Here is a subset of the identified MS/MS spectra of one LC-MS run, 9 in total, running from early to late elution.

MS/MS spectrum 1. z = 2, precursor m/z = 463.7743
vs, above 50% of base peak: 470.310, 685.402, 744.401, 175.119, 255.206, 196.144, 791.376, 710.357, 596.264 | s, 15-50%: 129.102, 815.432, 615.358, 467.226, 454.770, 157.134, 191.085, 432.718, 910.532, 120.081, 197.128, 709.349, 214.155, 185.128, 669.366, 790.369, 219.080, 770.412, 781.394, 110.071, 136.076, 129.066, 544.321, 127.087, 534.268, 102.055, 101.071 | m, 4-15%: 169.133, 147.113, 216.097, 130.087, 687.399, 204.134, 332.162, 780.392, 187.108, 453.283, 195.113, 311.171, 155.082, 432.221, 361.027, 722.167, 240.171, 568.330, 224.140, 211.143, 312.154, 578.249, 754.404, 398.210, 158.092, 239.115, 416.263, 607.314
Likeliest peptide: QISQPVVR, 90%
PTMs: none; Elemental formula: C40H71N13O12; Precursor error: -0.5 ppm; Share of listed intensity explained: 24%; Protein's organism: Drosophila melanogaster; Observed mass: 925.534 Da; Order not fixed by the main ion series: Q1-I2, S3-Q4, P5-V7
Marked peaks:
101.071 → a1
158.092 → y1-NH3
175.119 → y1
214.155 → a2
224.140 → b2-H2O
311.171 → b3-H2O
312.154 → b3-NH3
453.283 → y4-NH3
454.770 → precursor-H2O++
470.310 → y4
685.402 → y6
Looks chimeric with: M[Oxidation]AIEYER, charge 2, m/z 464.22; its peaks: b2 219.080, b3 332.162, y3 467.226, y4 596.264, y5 709.349, y6 780.392

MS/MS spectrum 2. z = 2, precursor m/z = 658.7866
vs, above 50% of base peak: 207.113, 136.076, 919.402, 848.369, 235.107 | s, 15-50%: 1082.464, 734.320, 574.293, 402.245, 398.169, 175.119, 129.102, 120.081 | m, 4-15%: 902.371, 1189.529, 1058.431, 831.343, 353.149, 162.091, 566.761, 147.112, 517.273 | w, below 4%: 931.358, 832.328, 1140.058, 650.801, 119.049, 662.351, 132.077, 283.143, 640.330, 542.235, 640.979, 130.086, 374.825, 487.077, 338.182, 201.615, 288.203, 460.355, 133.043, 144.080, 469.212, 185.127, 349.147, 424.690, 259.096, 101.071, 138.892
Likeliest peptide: SFYANC[Carbamidomethyl]GDNIR, 99%
PTMs: carbamidomethylation on C6; Elemental formula: C55H81N17O19S; Precursor error: -2.2 ppm; Share of listed intensity explained: 84%; Protein's organism: Drosophila melanogaster; Observed mass: 1315.559 Da; Order not fixed by the main ion series: S1-F2
Marked peaks:
120.081 → imm(F)
133.043 → imm(C(cam))
136.076 → imm(Y)
175.119 → y1
207.113 → a2
235.107 → b2
288.203 → y2
398.169 → b3
402.245 → y3
424.690 → y7++
469.212 → b4
517.273 → y4
574.293 → y5
734.320 → y6
831.343 → y7-NH3
848.369 → y7
902.371 → y8-NH3
919.402 → y8
1082.464 → y9

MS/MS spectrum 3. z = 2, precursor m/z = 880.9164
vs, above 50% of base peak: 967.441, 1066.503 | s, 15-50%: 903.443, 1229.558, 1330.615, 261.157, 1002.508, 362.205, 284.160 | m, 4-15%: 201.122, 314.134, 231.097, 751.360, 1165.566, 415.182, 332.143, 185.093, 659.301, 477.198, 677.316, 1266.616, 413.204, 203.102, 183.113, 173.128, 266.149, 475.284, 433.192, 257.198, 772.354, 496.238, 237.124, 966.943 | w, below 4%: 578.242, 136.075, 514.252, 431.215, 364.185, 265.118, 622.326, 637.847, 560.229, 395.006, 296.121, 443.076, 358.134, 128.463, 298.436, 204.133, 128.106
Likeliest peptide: VTTETYVSEEM[Oxidation]LTGGK, 99%
PTMs: oxidation on M11; Elemental formula: C74H121N17O30S; Precursor error: -0.2 ppm; Share of listed intensity explained: 88%; Observed mass: 1759.818 Da; Order not fixed by the main ion series: V1-T2, T3-E4, S8-E9, G15-K16
Marked peaks:
136.075 → imm(Y)
173.128 → a2
183.113 → b2-H2O
185.093 → int TT-H2O
201.122 → b2
203.102 → int TT
204.133 → y2
231.097 → int TE
237.124 → int TY-CO
261.157 → y3
265.118 → int TY
284.160 → b3-H2O
314.134 → int TTE-H2O
332.143 → int TTE
362.205 → y4
364.185 → int TYV
413.204 → b4-H2O
431.215 → b4
433.192 → int TTET
475.284 → y5
514.252 → b5-H2O
622.326 → y6
677.316 → b6-H2O
751.360 → y7
772.354 → y14-NH3++
903.443 → y9-CH4SO
967.441 → y9
1002.508 → y10-CH4SO
1066.503 → y10
1165.566 → y11-CH4SO
1229.558 → y11
1266.616 → y12-CH4SO
1330.615 → y12

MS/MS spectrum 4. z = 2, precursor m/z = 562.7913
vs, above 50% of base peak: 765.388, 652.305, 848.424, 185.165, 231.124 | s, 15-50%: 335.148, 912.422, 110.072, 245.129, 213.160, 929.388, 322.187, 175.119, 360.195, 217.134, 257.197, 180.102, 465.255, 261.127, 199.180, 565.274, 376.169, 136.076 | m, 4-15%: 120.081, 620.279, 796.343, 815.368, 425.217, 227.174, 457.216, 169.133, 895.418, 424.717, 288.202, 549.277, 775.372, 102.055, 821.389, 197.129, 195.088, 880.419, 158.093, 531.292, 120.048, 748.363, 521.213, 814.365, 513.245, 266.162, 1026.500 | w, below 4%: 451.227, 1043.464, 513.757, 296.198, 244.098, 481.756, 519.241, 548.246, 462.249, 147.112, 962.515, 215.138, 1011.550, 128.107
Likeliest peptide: VLM[Oxidation]ISNEFR, 99%
PTMs: oxidation on M3; Elemental formula: C49H81N13O15S; Precursor error: -1.4 ppm; Share of listed intensity explained: 50%; Observed mass: 1123.568 Da; Order not fixed by the main ion series: V1-L2
Marked peaks:
102.055 → imm(E)
120.081 → imm(F)
158.093 → y1-NH3
175.119 → y1
185.165 → a2
213.160 → b2
261.127 → int LM[Oxidation]
296.198 → b3-CH4SO
322.187 → y2
360.195 → b3
451.227 → y3
548.246 → y4-NH3
565.274 → y4
652.305 → y5
748.363 → y6-NH3
765.388 → y6
848.424 → y7-CH4SO
912.422 → y7

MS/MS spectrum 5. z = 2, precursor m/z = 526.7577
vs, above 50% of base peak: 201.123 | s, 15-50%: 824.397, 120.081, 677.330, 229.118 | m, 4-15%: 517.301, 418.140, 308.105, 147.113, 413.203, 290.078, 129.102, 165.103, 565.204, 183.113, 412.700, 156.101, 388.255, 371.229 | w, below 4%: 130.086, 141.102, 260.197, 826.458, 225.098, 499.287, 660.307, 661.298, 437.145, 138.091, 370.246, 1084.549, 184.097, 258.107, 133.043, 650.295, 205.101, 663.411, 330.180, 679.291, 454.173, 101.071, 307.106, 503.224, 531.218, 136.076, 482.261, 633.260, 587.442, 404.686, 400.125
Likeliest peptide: DLFC[Carbamidomethyl]EQLK, 99%
PTMs: carbamidomethylation on C4; Elemental formula: C46H73N11O15S; Precursor error: +0.0 ppm; Share of listed intensity explained: 85%; Observed mass: 1051.501 Da; Order not fixed by the main ion series: D1-L2
Marked peaks:
101.071 → imm(Q)
120.081 → imm(F)
129.102 → y1-H2O
130.086 → y1-NH3
133.043 → imm(C(cam))
147.113 → y1
201.123 → a2
229.118 → b2
258.107 → int EQ
260.197 → y2
290.078 → int C[Carbamidomethyl]E
308.105 → int FC[Carbamidomethyl]
370.246 → y3-H2O
371.229 → y3-NH3
388.255 → y3
412.700 → y6++
418.140 → int C[Carbamidomethyl]EQ
499.287 → y4-H2O
517.301 → y4
565.204 → int FC[Carbamidomethyl]EQ
660.307 → y5-NH3
677.330 → y5
824.397 → y6

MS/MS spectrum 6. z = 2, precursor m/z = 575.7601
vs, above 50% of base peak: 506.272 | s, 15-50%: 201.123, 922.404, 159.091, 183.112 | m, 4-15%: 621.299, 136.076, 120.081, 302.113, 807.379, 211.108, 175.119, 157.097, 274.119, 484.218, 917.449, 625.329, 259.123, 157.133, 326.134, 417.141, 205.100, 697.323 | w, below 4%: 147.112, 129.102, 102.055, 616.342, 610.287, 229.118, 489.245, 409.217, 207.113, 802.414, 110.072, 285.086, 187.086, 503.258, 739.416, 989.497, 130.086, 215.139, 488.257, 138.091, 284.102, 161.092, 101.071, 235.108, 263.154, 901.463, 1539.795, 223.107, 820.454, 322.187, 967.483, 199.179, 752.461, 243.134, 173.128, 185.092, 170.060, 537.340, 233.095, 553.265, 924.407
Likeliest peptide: EVDWDPSFR, 99%
PTMs: none; Elemental formula: C52H71N13O17; Precursor error: -3.0 ppm; Share of listed intensity explained: 67%; Observed mass: 1149.506 Da; Order not fixed by the main ion series: E1-V2
Marked peaks:
102.055 → a1
120.081 → imm(F)
157.097 → int PS-CO
159.091 → imm(W)
175.119 → y1
185.092 → int PS
201.123 → a2
207.113 → int SF-CO
211.108 → b2-H2O
229.118 → b2
235.108 → int SF
274.119 → int DW-CO
302.113 → int DW
322.187 → y2
326.134 → b3-H2O
409.217 → y3
417.141 → int DWD
488.257 → y4-H2O
489.245 → y4-NH3
506.272 → y4
621.299 → y5
807.379 → y6
922.404 → y7

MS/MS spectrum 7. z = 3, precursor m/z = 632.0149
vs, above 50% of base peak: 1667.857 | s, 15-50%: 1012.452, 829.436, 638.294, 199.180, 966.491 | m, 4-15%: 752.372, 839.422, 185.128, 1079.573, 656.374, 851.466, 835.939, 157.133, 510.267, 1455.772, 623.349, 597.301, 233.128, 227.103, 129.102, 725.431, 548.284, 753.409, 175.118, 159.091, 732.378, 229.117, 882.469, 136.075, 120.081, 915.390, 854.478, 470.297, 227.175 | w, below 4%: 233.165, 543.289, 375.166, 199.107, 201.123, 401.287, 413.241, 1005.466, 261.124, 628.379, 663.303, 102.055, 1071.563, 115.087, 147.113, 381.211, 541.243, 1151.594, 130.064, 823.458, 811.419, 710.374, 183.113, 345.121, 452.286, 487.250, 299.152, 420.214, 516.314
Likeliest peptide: LLPDRIDIEPSEDIIR, 99%
PTMs: none; Elemental formula: C83H140N22O28; Precursor error: +1.1 ppm; Share of listed intensity explained: 40%; Protein's organism: Drosophila melanogaster; Observed mass: 1893.023 Da; Order not fixed by the main ion series: P3-D4, R5-D7, I8-E9, S11-E12
Marked peaks:
102.055 → imm(E)
175.118 → y1
199.180 → a2
227.175 → b2
401.287 → y3
516.314 → y4
732.378 → y6
811.419 → y7-H2O
823.458 → b7
829.436 → y7
851.466 → b15-H2O++
882.469 → y15-NH3++
1071.563 → y9
1455.772 → y12
1667.857 → y14
Looks chimeric with: LDKLWPEPYNPC[Carbamidomethyl]SFK, charge 3, m/z 631.98; its peaks: y1 147.113, b2 229.117, y3 381.211, b4 470.297, y4 541.243, y5 638.294, b5 656.374, y8 1012.452

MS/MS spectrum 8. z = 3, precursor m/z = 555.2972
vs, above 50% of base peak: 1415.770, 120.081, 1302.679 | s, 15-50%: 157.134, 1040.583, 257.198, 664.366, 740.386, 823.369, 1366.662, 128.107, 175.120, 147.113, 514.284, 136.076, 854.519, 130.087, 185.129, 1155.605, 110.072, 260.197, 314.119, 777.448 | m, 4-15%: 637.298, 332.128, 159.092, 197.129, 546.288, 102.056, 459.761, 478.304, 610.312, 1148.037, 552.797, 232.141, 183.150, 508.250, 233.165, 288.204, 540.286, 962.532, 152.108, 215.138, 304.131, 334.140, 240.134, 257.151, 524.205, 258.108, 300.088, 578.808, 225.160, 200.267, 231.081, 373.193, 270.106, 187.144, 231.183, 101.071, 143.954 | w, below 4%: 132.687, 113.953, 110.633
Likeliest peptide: AILFDADM[Oxidation]LVDLRR, 90%
PTMs: oxidation on M8; Elemental formula: C73H122N20O22S; Precursor error: -3.9 ppm; Share of listed intensity explained: 44%; Protein's organism: Drosophila melanogaster; Observed mass: 1662.870 Da; Order not fixed by the main ion series: A1-I2, L3-F4, A6-D7, M8-R13
Marked peaks:
120.081 → imm(F)
157.134 → a2
175.120 → y1
185.129 → b2
334.140 → int FDA
459.761 → y7++
552.797 → y9++
610.312 → y10++
740.386 → y12++
854.519 → y7-CH4SO
1040.583 → y9-CH4SO
1302.679 → y11-CH4SO
1415.770 → y12-CH4SO

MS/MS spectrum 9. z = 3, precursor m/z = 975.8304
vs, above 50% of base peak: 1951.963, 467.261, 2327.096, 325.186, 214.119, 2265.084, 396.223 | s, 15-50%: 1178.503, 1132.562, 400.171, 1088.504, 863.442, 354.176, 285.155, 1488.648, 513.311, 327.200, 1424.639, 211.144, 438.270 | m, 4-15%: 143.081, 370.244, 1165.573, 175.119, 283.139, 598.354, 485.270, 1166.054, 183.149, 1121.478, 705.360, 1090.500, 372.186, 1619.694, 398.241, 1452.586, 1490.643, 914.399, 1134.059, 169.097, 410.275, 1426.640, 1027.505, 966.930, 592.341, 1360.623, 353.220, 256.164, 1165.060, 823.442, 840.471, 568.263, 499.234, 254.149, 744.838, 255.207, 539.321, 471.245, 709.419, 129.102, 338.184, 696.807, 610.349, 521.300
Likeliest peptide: AAAALSLPLNITAVMPLC[Carbamidomethyl]EHM[Oxidation]PSGM[Oxidation]AVK, 90%
PTMs: carbamidomethylation on C18, oxidation on M21 and oxidation on M25; Elemental formula: C126H213N33O38S4; Precursor error: +2.1 ppm; Share of listed intensity explained: 34%; Protein's organism: Drosophila melanogaster; Observed mass: 2924.469 Da; Order not fixed by the main ion series: P8-V14, P16-M21, P22-K28
Marked peaks:
129.102 → y1-H2O
143.081 → b2
214.119 → b3
256.164 → int AAL
285.155 → b4
325.186 → int PLN
327.200 → int AAAL
370.244 → a5
398.241 → b5
438.270 → int LPLN
467.261 → b6-H2O
485.270 → b6
539.321 → int PLNIT
598.354 → b7
705.360 → y7
744.838 → y13++
1488.648 → y13
1619.694 → y14

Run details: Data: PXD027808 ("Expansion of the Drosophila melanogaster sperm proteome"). Biological source: Drosophila melanogaster. Proteomic analysis of sperm isolated from seminal vesicles of Drosophila melanogaster males to expand the sperm proteome. Sperm came from 7-day-old virgin and mated males, about 300 males pooled per replicate, with two biological replicates per condition planned. Digest: trypsin. Acquisition instrument: Q Exactive.